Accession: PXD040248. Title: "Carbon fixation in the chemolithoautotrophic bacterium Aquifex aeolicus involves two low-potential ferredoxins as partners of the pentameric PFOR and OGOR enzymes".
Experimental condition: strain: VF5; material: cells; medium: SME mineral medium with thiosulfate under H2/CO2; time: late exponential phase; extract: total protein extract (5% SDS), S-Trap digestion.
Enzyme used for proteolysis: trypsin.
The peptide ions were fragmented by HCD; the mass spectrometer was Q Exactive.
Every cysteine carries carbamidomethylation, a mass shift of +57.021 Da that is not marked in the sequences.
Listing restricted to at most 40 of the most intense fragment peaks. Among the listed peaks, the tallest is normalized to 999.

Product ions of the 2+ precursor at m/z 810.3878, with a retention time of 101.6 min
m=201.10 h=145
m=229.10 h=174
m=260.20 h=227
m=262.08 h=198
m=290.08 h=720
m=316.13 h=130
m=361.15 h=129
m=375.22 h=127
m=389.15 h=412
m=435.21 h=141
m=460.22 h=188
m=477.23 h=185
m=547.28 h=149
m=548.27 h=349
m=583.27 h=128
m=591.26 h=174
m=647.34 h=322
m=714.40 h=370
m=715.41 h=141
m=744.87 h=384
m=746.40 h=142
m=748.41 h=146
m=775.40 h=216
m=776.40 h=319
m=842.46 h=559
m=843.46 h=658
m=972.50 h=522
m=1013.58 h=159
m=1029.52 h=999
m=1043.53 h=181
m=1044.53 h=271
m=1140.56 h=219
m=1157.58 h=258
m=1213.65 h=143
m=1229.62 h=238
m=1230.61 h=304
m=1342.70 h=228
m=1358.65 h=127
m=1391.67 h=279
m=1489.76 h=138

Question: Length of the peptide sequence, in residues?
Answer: 16 amino acid residues.

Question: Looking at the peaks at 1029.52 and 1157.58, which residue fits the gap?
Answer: The peaks are 128.06 apart, matching glutamine (Q) with residue mass 128.06.

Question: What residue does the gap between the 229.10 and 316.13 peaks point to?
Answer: The residue matching the gap of 87.03 is serine (S), residue mass 87.03.

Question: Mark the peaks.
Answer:
a_2 201.10
b_2 229.10
b_3 316.13
internal PSFQ 460.22
y_5 477.23
y_6 548.27
b_5 591.26
y_7 647.34
y_15(2+) 744.87
y_8 746.40
y_10 972.50
y_11 1029.52
y_12-NH3 1140.56
y_12 1157.58
b_14 1358.65
y_14 1391.67

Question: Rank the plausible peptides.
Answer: MPSFQGPEVVASAGDK (confident)

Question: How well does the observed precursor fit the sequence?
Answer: The theoretical m/z is 810.3903, which gives an error of -3.1 ppm.